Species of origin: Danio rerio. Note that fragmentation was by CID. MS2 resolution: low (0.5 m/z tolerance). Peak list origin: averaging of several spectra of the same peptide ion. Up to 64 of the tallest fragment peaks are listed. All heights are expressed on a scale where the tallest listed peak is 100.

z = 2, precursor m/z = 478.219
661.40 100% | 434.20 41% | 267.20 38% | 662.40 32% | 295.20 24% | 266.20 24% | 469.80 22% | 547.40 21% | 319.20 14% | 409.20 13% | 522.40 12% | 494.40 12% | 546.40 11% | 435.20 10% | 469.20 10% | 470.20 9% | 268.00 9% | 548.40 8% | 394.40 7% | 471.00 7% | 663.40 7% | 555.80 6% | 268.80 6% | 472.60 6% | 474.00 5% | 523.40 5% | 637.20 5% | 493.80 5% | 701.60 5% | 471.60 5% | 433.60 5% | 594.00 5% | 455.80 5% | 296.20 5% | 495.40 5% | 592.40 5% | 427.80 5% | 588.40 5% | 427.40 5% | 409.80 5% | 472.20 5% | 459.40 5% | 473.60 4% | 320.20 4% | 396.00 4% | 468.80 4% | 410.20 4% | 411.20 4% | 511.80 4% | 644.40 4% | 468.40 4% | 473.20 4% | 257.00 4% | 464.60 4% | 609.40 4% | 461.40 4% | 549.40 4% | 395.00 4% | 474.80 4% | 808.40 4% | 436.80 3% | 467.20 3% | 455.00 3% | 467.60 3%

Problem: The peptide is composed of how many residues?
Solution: The peptide has 8 residues.

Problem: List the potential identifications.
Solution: M(+15.99)FNIDSGR (secure)

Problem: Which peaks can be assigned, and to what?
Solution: {"267.20": "a2", "295.20": "b2", "319.20": "y3", "409.20": "b3", "434.20": "y4", "435.20": "y4 iso1", "469.20": "p-H2O^2+", "522.40": "b4", "523.40": "b4 iso1", "547.40": "y5", "548.40": "y5 iso1", "644.40": "y6-NH3", "661.40": "y6", "662.40": "y6 iso1", "808.40": "y7"}

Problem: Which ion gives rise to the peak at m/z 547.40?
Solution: It is y5 at m/z 547.40: the last 5 residues (IDSGR), charge 1+.

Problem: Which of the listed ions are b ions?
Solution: b2, b3 and b4.